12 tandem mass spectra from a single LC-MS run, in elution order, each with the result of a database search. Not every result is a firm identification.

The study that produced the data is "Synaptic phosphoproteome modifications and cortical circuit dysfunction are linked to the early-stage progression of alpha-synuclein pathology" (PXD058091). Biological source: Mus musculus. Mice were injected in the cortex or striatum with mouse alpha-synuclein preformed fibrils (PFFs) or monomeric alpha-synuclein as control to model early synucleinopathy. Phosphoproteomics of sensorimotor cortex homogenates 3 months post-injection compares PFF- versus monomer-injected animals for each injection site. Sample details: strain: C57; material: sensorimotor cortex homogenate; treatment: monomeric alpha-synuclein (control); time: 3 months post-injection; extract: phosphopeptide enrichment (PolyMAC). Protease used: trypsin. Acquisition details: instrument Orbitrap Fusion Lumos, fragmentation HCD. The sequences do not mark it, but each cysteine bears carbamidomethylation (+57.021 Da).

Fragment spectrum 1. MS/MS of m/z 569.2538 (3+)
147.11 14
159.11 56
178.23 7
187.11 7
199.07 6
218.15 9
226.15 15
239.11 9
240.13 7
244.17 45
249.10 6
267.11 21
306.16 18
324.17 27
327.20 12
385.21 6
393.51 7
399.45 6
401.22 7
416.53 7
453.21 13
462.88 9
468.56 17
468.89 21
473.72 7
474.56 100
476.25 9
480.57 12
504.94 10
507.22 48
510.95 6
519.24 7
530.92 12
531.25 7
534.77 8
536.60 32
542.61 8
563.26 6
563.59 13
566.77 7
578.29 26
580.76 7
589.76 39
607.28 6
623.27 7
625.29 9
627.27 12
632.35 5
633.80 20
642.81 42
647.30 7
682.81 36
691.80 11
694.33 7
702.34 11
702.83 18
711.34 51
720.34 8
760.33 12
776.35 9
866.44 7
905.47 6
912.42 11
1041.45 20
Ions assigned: 159.11 is a2; 711.34 is y12-H3PO4++; 507.22 is y12+++; 244.17 is y2; 642.81 is y11-H3PO4++; 682.81 is b12-H3PO4++; 536.60 is parent-H3PO4+++; 324.17 is b3; 578.29 is y10-H3PO4++; 267.11 is internal HE; 306.16 is b3-H2O; 226.15 is y2-H2O; 147.11 is y1; 453.21 is b4; 627.27 is y10++; 760.33 is y12++; 691.80 is y11++; 476.25 is y4-H3PO4; 239.11 is internal HE-CO; 534.77 is y9-H3PO4++; 566.77 is b10++; 187.11 is b2; 249.10 is internal HE-H2O; 385.21 is y6-H3PO4++; 632.35 is y5-H3PO4
Candidates, best first:
* SVHESGQNHRYS[Phospho]PK (99%)

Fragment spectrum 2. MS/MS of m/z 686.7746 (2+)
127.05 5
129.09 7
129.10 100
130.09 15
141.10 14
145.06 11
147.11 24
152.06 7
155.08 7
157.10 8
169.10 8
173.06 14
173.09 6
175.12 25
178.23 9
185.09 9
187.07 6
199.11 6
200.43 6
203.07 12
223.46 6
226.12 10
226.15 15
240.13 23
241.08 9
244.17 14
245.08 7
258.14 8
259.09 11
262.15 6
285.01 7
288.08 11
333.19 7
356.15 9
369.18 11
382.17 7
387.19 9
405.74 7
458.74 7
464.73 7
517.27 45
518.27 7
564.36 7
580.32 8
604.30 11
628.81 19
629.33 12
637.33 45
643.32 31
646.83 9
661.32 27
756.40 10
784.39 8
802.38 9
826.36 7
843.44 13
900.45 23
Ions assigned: 517.27 is y5; 643.32 is y7-H2O; 661.32 is y7; 175.12 is y1; 240.13 is internal LGS-H2O; 900.45 is y10-H3PO4; 173.06 is b2; 843.44 is y9-H3PO4; 288.08 is b3; 604.30 is y6; 145.06 is a2; 756.40 is y8-H2O; 258.14 is internal LGS; 333.19 is y3; 262.15 is y2
Candidates, best first:
* DGDSGS[Phospho]LGSPSASR (85%)
* DGDSGSLGS[Phospho]PSASR (15%)

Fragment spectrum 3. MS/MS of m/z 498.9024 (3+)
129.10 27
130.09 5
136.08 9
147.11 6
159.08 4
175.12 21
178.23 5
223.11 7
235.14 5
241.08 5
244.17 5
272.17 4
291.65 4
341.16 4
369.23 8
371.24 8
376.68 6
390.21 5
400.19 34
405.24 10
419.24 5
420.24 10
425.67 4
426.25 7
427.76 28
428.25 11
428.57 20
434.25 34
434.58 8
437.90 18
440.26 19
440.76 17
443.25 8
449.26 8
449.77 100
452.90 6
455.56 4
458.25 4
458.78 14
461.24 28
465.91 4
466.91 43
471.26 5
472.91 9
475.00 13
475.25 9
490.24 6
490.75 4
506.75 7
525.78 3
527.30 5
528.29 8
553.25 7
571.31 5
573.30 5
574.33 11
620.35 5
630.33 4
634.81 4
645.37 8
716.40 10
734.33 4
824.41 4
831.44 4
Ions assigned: 461.24 is y4; 175.12 is y1; 574.33 is y5; 716.40 is y7; 645.37 is y6; 553.25 is b10++; 376.68 is b7-H3PO4++; 390.21 is y3; 341.16 is b6-H3PO4++; 634.81 is y12-H3PO4++; 425.67 is b7++; 525.78 is y10-H3PO4++
Candidates, best first:
* KSMS[Phospho]HQAAIASQR (85%)
* KS[Phospho]MSHQAAIASQR (10%)

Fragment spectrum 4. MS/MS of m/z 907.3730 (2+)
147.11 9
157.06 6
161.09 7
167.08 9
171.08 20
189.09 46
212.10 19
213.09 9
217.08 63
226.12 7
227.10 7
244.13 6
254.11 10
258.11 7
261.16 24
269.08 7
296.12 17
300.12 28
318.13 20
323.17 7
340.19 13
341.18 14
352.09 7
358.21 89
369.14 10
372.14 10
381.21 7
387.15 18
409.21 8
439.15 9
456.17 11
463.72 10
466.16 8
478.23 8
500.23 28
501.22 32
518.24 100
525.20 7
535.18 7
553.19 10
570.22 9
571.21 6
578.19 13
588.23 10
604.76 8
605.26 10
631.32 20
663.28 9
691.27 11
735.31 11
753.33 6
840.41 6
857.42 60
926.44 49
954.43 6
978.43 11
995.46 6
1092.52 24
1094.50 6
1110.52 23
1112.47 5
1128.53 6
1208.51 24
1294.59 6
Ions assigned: 518.24 is y4; 358.21 is y3; 217.08 is b2; 857.42 is y7; 926.44 is y8-H3PO4; 189.09 is a2; 501.22 is y4-NH3; 300.12 is b3-H2O; 500.23 is y4-H2O; 261.16 is y2; 1208.51 is y10; 1110.52 is y10-H3PO4; 631.32 is y5; 318.13 is b3; 212.10 is internal NP; 387.15 is b4-H2O; 341.18 is y3-NH3; 578.19 is internal PSS[Phospho]PE; 691.27 is internal PSS[Phospho]PEI; 588.23 is b6-H2O; 463.72 is y8-H3PO4++; 605.26 is y10++ M+1; 147.11 is y1; 604.76 is y10++; 352.09 is internal PSS[Phospho]; 227.10 is internal PE; 244.13 is y2-NH3
Candidates, best first:
* SETSSNPSS[Phospho]PEICPNK (98%)

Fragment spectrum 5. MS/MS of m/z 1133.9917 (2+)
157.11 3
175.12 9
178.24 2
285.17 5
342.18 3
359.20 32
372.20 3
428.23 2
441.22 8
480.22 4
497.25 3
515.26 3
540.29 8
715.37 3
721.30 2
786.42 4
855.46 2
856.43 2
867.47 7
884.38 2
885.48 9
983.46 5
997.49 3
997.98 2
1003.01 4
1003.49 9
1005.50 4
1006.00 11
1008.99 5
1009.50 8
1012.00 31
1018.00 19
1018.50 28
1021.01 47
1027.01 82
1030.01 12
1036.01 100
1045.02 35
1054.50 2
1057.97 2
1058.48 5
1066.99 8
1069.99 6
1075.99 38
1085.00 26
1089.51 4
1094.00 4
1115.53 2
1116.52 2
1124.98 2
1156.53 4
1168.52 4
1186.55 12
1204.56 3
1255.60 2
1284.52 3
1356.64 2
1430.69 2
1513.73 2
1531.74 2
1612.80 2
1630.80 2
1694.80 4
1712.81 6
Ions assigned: 359.20 is y3; 1085.00 is parent-H3PO4++; 1186.55 is b11-H3PO4; 175.12 is y1; 885.48 is y9-H3PO4; 540.29 is b5-H3PO4; 441.22 is b4-H3PO4; 983.46 is y9; 285.17 is b2; 342.18 is y3-NH3; 715.37 is y7-H3PO4; 157.11 is y1-H2O; 515.26 is y5-H3PO4; 372.20 is b3; 1284.52 is b11; 428.23 is y4-H3PO4; 1430.69 is y14-H3PO4; 721.30 is b6-H2O; 856.43 is b8-H3PO4; 1356.64 is b13-H3PO4; 1531.74 is y15-H3PO4; 1124.98 is parent-H2O++; 1630.80 is y16-H3PO4; 884.38 is y8
Candidates, best first:
* RQSS[Phospho]VTSQSQDVASLSS[Phospho]PSR (85%)
* RQSS[Phospho]VTSQSQDVASLS[Phospho]SPSR (5%)

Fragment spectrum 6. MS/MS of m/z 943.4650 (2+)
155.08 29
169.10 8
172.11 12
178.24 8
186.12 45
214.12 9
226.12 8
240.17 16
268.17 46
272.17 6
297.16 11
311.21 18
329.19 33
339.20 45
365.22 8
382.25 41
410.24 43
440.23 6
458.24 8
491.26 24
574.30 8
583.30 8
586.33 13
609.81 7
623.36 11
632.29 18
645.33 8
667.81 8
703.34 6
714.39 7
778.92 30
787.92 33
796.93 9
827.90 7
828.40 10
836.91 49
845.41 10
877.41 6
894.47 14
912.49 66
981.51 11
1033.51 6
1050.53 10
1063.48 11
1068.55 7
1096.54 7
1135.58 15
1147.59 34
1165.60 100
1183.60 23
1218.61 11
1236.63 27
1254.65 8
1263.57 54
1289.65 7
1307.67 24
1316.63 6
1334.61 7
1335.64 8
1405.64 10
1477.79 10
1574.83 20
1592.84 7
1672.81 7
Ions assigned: 1165.60 is y11-H3PO4; 912.49 is y8; 1263.57 is y11; 836.91 is y16++; 268.17 is internal PGL; 186.12 is a2; 339.20 is internal PGLA; 410.24 is internal PGLAA; 787.92 is y16-H3PO4++; 329.19 is y3; 155.08 is internal PG; 1236.63 is y12-H3PO4; 491.26 is y9-H3PO4++; 1307.67 is y13-H3PO4; 1574.83 is y16-H3PO4; 632.29 is y11++; 894.47 is parent-H3PO4++; 586.33 is y5; 981.51 is y9-H3PO4; 623.36 is b7; 828.40 is y16-NH3++; 1405.64 is y13; 214.12 is b2; 169.10 is internal AP; 667.81 is y12++; 583.30 is y11-H3PO4++; 458.24 is y4; 827.90 is y16-H2O++; 1334.61 is y12; 1672.81 is y16; 1068.55 is y10-H3PO4; 714.39 is y6; 440.23 is y4-H2O; 272.17 is y2
Candidates, best first:
* NVPGLAAPSS[Phospho]PTQKEGPR (98%)

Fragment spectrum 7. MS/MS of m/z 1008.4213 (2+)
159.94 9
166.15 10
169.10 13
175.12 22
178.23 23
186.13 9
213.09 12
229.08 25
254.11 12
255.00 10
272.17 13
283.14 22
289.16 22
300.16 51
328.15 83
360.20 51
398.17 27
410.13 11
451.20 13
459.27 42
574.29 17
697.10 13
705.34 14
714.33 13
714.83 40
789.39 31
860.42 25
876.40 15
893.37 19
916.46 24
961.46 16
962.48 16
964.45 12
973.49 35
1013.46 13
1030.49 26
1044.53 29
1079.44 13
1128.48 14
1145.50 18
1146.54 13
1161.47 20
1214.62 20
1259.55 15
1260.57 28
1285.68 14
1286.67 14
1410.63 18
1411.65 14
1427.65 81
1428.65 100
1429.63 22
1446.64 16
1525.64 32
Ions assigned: 1428.65 is y14-H3PO4 M+1; 328.15 is b3; 1427.65 is y14-H3PO4; 360.20 is y3; 300.16 is a3; 459.27 is y4; 1525.64 is y14; 789.39 is y7; 398.17 is internal PAND; 1030.49 is y10-H3PO4; 229.08 is b2; 860.42 is y8; 289.16 is y2; 283.14 is internal PAN; 175.12 is y1; 574.29 is y5; 961.46 is y9; 1259.55 is y12-H3PO4; 1128.48 is y10; 714.33 is y14-H3PO4++; 169.10 is internal PA
Candidates, best first:
* [Acetyl]-ADVYPANDS[Phospho]TASQDVANR (90%)
* [Acetyl]-ADVYPANDST[Phospho]ASQDVANR (5%)

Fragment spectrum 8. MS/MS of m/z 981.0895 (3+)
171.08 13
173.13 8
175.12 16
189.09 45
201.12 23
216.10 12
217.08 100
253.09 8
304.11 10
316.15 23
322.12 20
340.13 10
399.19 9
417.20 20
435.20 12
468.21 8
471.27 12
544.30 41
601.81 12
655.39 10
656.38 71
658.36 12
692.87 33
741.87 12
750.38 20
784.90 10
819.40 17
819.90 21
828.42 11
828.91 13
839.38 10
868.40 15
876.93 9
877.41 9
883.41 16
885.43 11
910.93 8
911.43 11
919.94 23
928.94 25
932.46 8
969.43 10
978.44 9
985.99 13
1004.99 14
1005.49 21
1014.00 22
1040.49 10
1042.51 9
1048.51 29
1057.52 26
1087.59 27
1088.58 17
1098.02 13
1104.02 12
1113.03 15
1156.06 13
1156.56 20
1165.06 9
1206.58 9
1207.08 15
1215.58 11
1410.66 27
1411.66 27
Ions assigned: 217.08 is b2; 656.38 is y6; 189.09 is a2; 544.30 is y10++; 692.87 is y13-H3PO4++; 1087.59 is y10; 316.15 is b3; 750.38 is y14-H3PO4++; 417.20 is b4; 175.12 is y1; 658.36 is y12++; 741.87 is y13++; 601.81 is y11++; 978.44 is y18-NH3++; 399.19 is b4-H2O
Candidates, best first:
* SEVTSQS[Phospho]GLSNSSDS[Phospho]LDSSTRPPSVTR (25%)
* SEVTSQSGLSNSS[Phospho]DS[Phospho]LDSSTRPPSVTR (20%)
* SEVTSQSGLS[Phospho]NSSDS[Phospho]LDSSTRPPSVTR (20%)
* SEVTSQSGLSNS[Phospho]SDS[Phospho]LDSSTRPPSVTR (15%)

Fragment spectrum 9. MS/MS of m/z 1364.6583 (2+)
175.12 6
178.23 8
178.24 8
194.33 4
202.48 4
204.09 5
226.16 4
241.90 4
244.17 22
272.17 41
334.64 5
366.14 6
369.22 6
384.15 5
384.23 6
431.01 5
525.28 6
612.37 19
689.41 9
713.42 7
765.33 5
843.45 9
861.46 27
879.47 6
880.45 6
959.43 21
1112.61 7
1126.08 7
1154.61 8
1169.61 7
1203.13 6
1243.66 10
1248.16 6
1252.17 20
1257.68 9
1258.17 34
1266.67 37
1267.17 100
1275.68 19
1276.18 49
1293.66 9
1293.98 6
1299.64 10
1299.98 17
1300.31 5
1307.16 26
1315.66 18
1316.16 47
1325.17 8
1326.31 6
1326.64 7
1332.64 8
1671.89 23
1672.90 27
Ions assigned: 1316.16 is parent-H3PO4++ M+1; 272.17 is y2; 1672.90 is b19-H3PO4 M+1; 861.46 is y9-H3PO4; 1671.89 is b19-H3PO4; 959.43 is y9; 1315.66 is parent-H3PO4++; 689.41 is b7; 1112.61 is b12; 175.12 is y1; 525.28 is y5-H3PO4; 765.33 is y7
Candidates, best first:
* RAPPGPLPPAASPGPPAAS[Phospho]PPAAPSS[Phospho]PR (85%)

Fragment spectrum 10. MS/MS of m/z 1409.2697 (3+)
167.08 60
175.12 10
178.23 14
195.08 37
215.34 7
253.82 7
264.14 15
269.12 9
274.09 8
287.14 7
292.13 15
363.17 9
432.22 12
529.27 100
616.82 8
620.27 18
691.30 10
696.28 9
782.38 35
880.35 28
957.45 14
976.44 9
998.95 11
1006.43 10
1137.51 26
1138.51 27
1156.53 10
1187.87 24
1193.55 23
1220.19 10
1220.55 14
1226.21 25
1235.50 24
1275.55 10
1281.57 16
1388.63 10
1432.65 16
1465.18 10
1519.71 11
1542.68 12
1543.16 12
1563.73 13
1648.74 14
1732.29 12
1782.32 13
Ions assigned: 529.27 is y4; 782.38 is y7-H3PO4; 880.35 is y7; 1235.50 is y10; 292.13 is internal AGY; 1563.73 is y14-H3PO4; 432.22 is y3; 175.12 is y1; 696.28 is y5; 976.44 is b10-NH3; 269.12 is b3-H2O; 287.14 is b3
Candidates, best first:
* ASQPSPPAQEAGYSTLAQSYT[Phospho]PDHPSELPEEPSS[Phospho]PQER (25%)
* ASQPS[Phospho]PPAQEAGYSTLAQSYTPDHPSELPEEPSS[Phospho]PQER (15%)

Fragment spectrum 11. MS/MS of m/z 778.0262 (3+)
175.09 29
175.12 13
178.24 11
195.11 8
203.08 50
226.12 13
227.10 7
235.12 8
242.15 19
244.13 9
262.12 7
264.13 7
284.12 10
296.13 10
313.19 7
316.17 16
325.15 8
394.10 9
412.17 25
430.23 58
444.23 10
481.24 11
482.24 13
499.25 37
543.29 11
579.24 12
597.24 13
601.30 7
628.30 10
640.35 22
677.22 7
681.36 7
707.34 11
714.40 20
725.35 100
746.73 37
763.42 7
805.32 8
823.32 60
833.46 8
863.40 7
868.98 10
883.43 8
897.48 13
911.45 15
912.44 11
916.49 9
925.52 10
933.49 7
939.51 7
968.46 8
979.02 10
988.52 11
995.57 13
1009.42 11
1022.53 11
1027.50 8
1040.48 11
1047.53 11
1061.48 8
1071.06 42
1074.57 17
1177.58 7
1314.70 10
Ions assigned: 725.35 is y7-H3PO4; 823.32 is y7; 430.23 is y4; 203.08 is b2; 499.25 is y5-H3PO4; 175.09 is a2; 412.17 is y7++; 242.15 is internal IQ; 316.17 is b3; 911.45 is y9-H3PO4; 1009.42 is y9; 543.29 is b5; 1040.48 is y10-H3PO4; 1047.53 is b9; 444.23 is b4; 628.30 is y6-H3PO4; 284.12 is internal PGE; 244.13 is internal DK; 394.10 is internal PES[Phospho]; 805.32 is y7-H2O; 262.12 is internal FN; 677.22 is internal PES[Phospho]PGE; 227.10 is internal PE; 313.19 is internal AIQ; 933.49 is b8; 1177.58 is b10-NH3
Candidates, best first:
* MAIQVDKFNFESVPES[Phospho]PGEK (99%)

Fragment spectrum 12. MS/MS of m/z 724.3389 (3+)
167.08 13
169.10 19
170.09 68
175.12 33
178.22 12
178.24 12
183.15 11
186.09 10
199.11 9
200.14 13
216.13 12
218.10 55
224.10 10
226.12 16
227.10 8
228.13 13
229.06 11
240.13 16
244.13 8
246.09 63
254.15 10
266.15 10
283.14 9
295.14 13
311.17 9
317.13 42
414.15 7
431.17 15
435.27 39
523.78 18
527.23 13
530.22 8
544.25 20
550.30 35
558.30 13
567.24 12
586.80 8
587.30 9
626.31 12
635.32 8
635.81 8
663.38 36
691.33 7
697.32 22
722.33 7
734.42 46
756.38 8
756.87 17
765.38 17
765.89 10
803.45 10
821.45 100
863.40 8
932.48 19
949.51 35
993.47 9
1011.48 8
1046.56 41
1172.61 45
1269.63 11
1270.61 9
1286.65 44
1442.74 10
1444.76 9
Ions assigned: 821.45 is y7; 246.09 is b2; 218.10 is a2; 734.42 is y6; 1172.61 is y11-H3PO4; 1286.65 is y12-H3PO4; 317.13 is b3; 1046.56 is y9; 435.27 is y3; 663.38 is y5; 949.51 is y8; 550.30 is y4; 175.12 is y1; 544.25 is b5; 932.48 is y8-NH3; 523.78 is y9++; 226.12 is internal PQ; 431.17 is b4; 228.13 is internal NL; 527.23 is b5-NH3; 200.14 is internal NL-CO; 558.30 is y10-H3PO4++; 229.06 is b2-NH3; 803.45 is y7-H2O; 1442.74 is y14-H3PO4; 186.09 is internal AN; 587.30 is y11-H3PO4++ M+1; 244.13 is internal SGV; 586.80 is y11-H3PO4++; 414.15 is b4-NH3
Candidates, best first:
* NMANLSGVNGS[Phospho]PQSALDFIR (99%)